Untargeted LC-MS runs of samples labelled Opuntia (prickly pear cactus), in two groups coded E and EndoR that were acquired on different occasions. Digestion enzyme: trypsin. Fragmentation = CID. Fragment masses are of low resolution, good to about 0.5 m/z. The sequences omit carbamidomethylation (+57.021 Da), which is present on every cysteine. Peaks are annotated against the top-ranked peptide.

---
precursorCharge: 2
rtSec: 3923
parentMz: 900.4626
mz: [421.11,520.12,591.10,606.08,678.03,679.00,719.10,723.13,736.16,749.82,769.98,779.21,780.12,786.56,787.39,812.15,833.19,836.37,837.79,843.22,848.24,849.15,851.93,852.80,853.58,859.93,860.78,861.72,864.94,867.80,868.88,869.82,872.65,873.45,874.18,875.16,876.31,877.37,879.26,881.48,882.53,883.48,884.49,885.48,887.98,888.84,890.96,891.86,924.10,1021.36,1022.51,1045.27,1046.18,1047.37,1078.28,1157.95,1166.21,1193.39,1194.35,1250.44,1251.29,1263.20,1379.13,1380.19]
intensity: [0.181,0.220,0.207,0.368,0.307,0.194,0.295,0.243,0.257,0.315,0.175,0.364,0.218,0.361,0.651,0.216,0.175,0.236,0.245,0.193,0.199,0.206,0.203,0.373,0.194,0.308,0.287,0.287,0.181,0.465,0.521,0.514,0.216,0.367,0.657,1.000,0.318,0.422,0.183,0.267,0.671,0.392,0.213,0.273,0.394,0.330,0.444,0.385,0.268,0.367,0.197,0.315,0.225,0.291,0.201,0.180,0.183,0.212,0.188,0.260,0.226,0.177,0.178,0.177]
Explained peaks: precursor-H2O++ 890.96, b9 1021.36, y7 779.21, y6 678.03, b6 723.13, y4 520.12, y5 591.10, b9 iso1 1022.51, y15++ 843.22, y3 421.11
Assignment: NIFGQYGQITSAVVM[Oxidation]R
Conf.: 99%
PTMs: oxidation on M15; Mass error: +3.9 ppm; Matched intensity: 14%; Measured neutral mass: 1798.911 Da; Order not shown by the fragments: I2-Y6, G7-I9, V14-R16